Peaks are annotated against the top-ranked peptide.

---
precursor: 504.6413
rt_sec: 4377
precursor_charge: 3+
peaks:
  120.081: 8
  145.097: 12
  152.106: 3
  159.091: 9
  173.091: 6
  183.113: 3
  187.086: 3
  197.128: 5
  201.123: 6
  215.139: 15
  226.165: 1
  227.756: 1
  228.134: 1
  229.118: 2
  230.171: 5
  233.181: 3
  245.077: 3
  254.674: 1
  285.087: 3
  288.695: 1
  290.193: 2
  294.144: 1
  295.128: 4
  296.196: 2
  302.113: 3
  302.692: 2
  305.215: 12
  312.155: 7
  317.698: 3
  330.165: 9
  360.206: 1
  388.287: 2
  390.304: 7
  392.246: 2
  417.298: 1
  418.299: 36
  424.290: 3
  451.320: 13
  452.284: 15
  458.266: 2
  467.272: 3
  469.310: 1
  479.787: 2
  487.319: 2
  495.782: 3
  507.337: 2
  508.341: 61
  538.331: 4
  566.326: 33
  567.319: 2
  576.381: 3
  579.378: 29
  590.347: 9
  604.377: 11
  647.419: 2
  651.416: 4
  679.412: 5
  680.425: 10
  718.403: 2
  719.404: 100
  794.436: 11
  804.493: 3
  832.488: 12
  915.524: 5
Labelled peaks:
- y1+, 451.320
- y1++, 226.165
- y2+, 508.341
- y2++, 254.674
- y3+, 579.378
- y3++, 290.193
- y4+, 680.425
- b1+, 418.299
- b2+, 604.377
- b3+, 719.404
- b4+, 832.488
- b5-H2O+, 915.524
- a1+, 390.304
- a2+, 576.381
- a4+, 804.493
- internal TA-CO, 145.097
- internal TA, 173.091
- internal LT-H2O, 197.128
- internal DL-CO, 201.123
- internal LT, 215.139
- internal DL, 229.118
- internal WD, 302.113
- internal DLT-H2O, 312.155
- internal DLT, 330.165
- W immonium, 159.091
- tag ion, 305.215
Suggested sequence: [TMTpro]-LWDLTAGK[TMTpro], confident, 99%
Mods: a TMTpro tag on the N-terminus and a TMTpro tag on K8
Precursor error: +1.1 ppm
Matched intensity: 71%
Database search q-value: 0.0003
Protein's organism: Homo sapiens
Measured neutral mass: 1510.902 Da
Residues whose order the peaks leave open: none

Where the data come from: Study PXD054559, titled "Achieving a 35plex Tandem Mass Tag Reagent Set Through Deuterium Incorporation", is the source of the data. The biological material was derived from Homo sapiens. Experimental condition: material: cells. The proteins had been digested by trypsin. The method of fragmentation was HCD.